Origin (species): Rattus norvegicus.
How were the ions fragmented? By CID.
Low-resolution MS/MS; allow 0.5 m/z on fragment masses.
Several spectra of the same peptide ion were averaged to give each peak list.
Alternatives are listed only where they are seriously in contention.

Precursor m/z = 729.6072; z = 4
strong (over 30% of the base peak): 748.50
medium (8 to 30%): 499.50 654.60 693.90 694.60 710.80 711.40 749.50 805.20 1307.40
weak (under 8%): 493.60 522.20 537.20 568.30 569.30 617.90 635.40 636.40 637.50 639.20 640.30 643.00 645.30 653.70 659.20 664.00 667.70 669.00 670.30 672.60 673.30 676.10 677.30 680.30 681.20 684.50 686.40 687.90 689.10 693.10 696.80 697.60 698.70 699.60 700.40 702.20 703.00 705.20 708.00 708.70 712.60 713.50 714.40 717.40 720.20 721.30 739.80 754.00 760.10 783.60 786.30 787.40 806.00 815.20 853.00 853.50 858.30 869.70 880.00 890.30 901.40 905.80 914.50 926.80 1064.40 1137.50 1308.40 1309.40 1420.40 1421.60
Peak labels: 569.30 [y11++] | 643.00 [y12++ +F] | 748.50 [y14++ +PN] | 499.50 [y14+++] | 805.20 [y15++ +I] | 639.20 [b6+] | 786.30 [b7+ +F] | 1307.40 [b11+] | 654.60 [b11++] | 1420.40 [b12+ +I] | 710.80 [y19+++ or b12++] | 640.30 [b6+ isotope] | 787.40 [b7+ isotope] | 1308.40 [b11+ isotope] | 1421.60 [b12+ isotope]
Proposed peptides:
1. LTQPQAFDYNEIPNFPQSTVQGHAGR | 0.90
Modifications: none
Calculated monoisotopic mass: 2914.3998 Da
Intensity explained: 54%
Backbone bonds with an ion: 6 of 25